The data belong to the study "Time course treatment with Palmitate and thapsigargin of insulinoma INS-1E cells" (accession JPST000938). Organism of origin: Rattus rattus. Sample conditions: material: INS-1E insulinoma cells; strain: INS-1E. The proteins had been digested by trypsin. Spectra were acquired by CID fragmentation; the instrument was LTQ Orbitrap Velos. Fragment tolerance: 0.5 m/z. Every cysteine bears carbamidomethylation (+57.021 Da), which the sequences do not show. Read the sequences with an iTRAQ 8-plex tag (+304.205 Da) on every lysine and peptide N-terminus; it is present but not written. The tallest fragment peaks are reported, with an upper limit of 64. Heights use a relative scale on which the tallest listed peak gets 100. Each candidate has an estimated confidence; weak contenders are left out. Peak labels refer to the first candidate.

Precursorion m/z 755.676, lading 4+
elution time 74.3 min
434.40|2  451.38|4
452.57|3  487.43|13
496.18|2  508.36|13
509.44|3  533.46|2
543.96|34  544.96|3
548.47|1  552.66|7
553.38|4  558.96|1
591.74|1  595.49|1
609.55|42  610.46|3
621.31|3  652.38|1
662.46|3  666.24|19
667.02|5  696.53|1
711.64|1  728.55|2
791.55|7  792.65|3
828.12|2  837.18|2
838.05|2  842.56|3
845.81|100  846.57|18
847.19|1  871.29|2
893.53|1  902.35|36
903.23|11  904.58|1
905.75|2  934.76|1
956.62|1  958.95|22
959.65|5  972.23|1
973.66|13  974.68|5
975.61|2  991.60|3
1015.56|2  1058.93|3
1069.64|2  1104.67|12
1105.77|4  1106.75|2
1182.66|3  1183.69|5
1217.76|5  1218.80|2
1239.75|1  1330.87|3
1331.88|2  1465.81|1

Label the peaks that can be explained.
451.38 -> y1, 487.43 -> b6-18^2+, 508.36 -> y2, 509.44 -> y2 13C, 609.55 -> b8^2+, 662.46 -> b3, 666.24 -> b9^2+, 791.55 -> b4, 792.65 -> b4 13C, 845.81 -> y12^2+, 902.35 -> y13^2+, 958.95 -> y14^2+, 973.66 -> b6-18, 974.68 -> b6-18 13C, 991.60 -> b6, 1058.93 -> y16^2+, 1104.67 -> b7, 1105.77 -> b7 13C, 1217.76 -> b8, 1330.87 -> b9, 1331.88 -> b9 13C

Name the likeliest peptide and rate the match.
EVEEISLLLPQVEECVLNLGK
How sure: confident, 99%

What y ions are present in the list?
y1, y2, y12, y13, y14 and y16.

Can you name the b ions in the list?
b3, b4, b6, b7, b8 and b9.

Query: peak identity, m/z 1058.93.
Peak m/z 1058.93 -> y16^2+: the last 16 residues (SLLLPQVEECVLNLGK), charge 2+.